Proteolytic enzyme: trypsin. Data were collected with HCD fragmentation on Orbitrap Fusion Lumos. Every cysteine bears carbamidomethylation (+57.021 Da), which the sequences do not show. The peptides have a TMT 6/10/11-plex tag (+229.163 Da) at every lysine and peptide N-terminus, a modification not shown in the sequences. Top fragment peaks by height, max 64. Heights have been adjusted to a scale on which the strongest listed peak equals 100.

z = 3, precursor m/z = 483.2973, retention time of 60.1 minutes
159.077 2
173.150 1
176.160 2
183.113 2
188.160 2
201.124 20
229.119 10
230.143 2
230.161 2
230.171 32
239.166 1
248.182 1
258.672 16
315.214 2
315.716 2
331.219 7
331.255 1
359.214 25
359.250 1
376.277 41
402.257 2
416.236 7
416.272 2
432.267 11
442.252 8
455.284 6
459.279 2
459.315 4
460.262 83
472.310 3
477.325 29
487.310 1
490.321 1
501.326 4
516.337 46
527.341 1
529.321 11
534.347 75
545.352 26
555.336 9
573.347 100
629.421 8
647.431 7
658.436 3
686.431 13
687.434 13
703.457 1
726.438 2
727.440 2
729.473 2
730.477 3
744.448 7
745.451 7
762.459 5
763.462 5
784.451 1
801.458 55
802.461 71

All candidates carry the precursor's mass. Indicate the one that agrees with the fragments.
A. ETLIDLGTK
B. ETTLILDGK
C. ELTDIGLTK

Selected: A, ETLIDLGTK.

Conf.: 0.99
Annotated peaks:
- 573.347: b3
- 460.262: b2
- 534.347: y3
- 801.458: b5
- 516.337: y3-H2O
- 376.277: y1
- 230.171: tag ion
- 477.325: y2
- 545.352: a3
- 359.214: b1
- 201.124: ID-CO internal
- 258.672: y3-H2O 2+
- 686.431: b4
- 432.267: a2
- 229.119: ID internal
- 555.336: b3-H2O
- 629.421: y4-H2O
- 442.252: b2-H2O
- 331.219: a1
- 647.431: y4
- 744.448: y5-H2O
- 762.459: y5
- 459.315: y2-H2O
- 658.436: a4
- 230.161: y2-H2O 2+
- 315.214: y4-H2O 2+
- 159.077: GT internal
- 239.166: y2 2+
- 359.250: y1-NH3